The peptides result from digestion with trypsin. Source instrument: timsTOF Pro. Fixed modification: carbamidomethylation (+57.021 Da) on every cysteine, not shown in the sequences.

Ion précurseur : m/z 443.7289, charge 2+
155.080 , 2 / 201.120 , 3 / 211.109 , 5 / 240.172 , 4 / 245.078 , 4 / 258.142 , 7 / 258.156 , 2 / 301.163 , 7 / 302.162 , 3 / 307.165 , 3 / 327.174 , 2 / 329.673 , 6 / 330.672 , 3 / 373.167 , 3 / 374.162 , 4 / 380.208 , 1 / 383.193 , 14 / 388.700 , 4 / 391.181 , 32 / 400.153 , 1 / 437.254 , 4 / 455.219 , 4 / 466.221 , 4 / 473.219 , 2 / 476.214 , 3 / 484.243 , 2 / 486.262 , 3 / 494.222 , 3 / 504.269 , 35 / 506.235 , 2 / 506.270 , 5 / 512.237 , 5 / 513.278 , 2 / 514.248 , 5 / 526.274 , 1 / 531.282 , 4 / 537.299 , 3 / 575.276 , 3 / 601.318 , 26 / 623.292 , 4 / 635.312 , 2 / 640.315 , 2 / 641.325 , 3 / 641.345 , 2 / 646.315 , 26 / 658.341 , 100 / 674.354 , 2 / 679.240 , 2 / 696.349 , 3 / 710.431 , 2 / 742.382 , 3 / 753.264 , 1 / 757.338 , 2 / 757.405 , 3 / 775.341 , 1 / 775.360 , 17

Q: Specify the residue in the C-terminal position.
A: Lysine, symbol K.

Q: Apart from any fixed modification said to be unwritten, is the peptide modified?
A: No, none.

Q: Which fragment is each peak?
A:
391.181 → y3
504.269 → y4
601.318 → y5
301.163 → y5^2
658.341 → y6
329.673 → y6^2
757.405 → y7
383.193 → b4
373.167 → y3-18
211.109 → b2-18
201.120 → a2
258.142 → a3
155.080 → int(GP)
245.078 → int(DE)

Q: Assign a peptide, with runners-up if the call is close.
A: EVGPIDEK
P(correct): 99%
Competing matches: none in contention

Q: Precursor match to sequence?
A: Calc. m/z 443.7295, error -1.3 ppm.

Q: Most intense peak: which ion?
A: m/z 658.341 is assigned as y6, that is, the last 6 residues (GPIDEK), charge 1+.

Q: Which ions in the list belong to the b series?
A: b4.

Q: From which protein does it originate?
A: Thiol-disulfide isomerase or thioredoxin (SAMN05444388_11195, A0A1M5TEG4), residues 165 to 172.